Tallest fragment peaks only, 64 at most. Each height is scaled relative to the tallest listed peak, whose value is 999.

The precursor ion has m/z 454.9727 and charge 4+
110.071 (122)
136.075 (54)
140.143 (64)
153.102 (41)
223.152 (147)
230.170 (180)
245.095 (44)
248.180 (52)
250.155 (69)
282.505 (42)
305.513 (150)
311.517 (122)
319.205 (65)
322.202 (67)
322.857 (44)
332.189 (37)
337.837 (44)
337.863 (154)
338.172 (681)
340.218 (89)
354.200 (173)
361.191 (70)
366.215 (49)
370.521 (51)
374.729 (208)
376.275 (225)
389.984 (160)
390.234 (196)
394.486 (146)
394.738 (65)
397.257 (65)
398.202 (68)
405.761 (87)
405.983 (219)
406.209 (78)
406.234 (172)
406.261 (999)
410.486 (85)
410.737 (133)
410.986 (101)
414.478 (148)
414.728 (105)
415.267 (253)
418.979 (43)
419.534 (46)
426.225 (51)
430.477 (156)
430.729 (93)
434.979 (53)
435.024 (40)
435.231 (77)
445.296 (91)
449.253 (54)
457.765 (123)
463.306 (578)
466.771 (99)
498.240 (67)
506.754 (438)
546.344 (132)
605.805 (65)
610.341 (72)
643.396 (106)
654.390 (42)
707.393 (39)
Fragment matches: 376.275 is y1; 463.306 is y2; 610.341 is y3; 707.393 is y4; 354.200 is y4 2+; 340.218 is b3 2+; 445.296 is y2-H2O; 223.152 is y2-H2O 2+; 546.344 is y3-CH4SO; 643.396 is y4-CH4SO; 322.202 is y4-CH4SO 2+; 374.729 is b4-H3PO4 2+; 506.754 is b6-H3PO4 2+; 430.477 is precursor-H3PO4 4+; 110.071 is imm H; 230.170 is intact tag; 430.729 is precursor-H3PO4 4+ isotope
Top candidate: (+229.16)-HRRS(+79.97)PS(+79.97)PM(+15.99)SK(+229.16) (near certain, 99%)
Modifications: a TMT 6/10/11-plex tag on the N-terminus, phosphorylation on S4, phosphorylation on S6, oxidation on M8 and a TMT 6/10/11-plex tag on K10
Molecular formula: C64[13C]8H125N21[15N]2O25P2S
Monoisotopic mass: 1815.8622 Da
Backbone bonds with an ion: 5 of 9
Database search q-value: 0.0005
From protein: Serine/arginine repetitive matrix protein 1 (srrm1, E7F1X7)
Taxon: Danio rerio
Order not shown by the fragments: H1-R3, S4-S6

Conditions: The sample was taken from Danio rerio. Sample conditions: material: liver; extract: IMAC phosphopeptide enrichment; tmt mix: wild type and elovl6 knockout livers. Proteins were proteolysed with trypsin. Mass spectrometer: Q Exactive Plus. Fragmentation method: HCD.